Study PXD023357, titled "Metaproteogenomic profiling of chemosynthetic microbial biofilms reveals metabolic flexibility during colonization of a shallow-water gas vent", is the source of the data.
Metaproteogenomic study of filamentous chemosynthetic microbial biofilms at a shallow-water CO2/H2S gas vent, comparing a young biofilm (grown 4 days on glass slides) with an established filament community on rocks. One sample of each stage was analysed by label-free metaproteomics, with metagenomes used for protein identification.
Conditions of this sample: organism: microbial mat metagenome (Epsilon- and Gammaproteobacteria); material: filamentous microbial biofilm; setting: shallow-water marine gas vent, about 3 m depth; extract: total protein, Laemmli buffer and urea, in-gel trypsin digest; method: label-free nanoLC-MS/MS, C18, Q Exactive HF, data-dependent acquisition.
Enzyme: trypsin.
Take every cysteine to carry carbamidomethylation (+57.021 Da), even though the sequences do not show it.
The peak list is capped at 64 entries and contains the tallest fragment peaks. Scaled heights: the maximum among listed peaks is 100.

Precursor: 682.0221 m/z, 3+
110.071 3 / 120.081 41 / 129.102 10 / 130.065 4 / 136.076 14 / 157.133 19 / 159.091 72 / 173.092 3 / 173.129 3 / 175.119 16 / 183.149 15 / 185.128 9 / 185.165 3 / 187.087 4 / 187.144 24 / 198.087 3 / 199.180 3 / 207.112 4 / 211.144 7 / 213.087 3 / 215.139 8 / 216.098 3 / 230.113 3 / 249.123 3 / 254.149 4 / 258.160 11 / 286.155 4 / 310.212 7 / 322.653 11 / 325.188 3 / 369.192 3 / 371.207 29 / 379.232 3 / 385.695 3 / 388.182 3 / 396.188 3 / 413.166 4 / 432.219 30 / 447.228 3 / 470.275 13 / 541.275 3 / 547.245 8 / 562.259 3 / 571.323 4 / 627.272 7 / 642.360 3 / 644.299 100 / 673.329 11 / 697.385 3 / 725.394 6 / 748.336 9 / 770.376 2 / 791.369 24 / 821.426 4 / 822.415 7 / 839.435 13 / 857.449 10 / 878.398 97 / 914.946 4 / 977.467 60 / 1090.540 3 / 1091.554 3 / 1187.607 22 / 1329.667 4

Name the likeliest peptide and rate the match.
ALWVTATNPLVSFPDQER (almost certain)

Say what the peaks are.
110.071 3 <none> / 120.081 41 <imm(F)> / 129.102 10 <none> / 130.065 4 <none> / 136.076 14 <none> / 157.133 19 <a2> / 159.091 72 <imm(W)> / 173.092 3 <internal-TA> / 173.129 3 <none> / 175.119 16 <y1> / 183.149 15 <internal-PL-28> / 185.128 9 <b2> / 185.165 3 <none> / 187.087 4 <none> / 187.144 24 <none> / 198.087 3 <internal-TN-18> / 199.180 3 <none> / 207.112 4 <none> / 211.144 7 <internal-PL> / 213.087 3 <internal-PD> / 215.139 8 <none> / 216.098 3 <internal-TN> / 230.113 3 <none> / 249.123 3 <none> / 254.149 4 <none> / 258.160 11 <internal-WV-28> / 286.155 4 <internal-WV> / 310.212 7 <internal-PLV> / 322.653 11 <y5(2+)> / 325.188 3 <internal-NPL> / 369.192 3 <none> / 371.207 29 <b3> / 379.232 3 <none> / 385.695 3 <none> / 388.182 3 <internal-TATN> / 396.188 3 <y6(2+)> / 413.166 4 <none> / 432.219 30 <y3> / 447.228 3 <none> / 470.275 13 <b4> / 541.275 3 <none> / 547.245 8 <y4> / 562.259 3 <none> / 571.323 4 <b5> / 627.272 7 <y5-17> / 642.360 3 <b6> / 644.299 100 <y5> / 673.329 11 <none> / 697.385 3 <none> / 725.394 6 <b7-18> / 748.336 9 <none> / 770.376 2 <none> / 791.369 24 <y6> / 821.426 4 <none> / 822.415 7 <none> / 839.435 13 <b8-18> / 857.449 10 <b8> / 878.398 97 <y7> / 914.946 4 <none> / 977.467 60 <y8> / 1090.540 3 <none> / 1091.554 3 <none> / 1187.607 22 <y10> / 1329.667 4 <none>

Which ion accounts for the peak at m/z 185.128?
m/z: 185.128 | Ion: b2 | Description: the first 2 residues (AL), charge 1+

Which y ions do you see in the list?
y1, y3, y4, y5, y6, y7, y8 and y10.

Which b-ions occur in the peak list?
b2, b3, b4, b5, b6 and b8.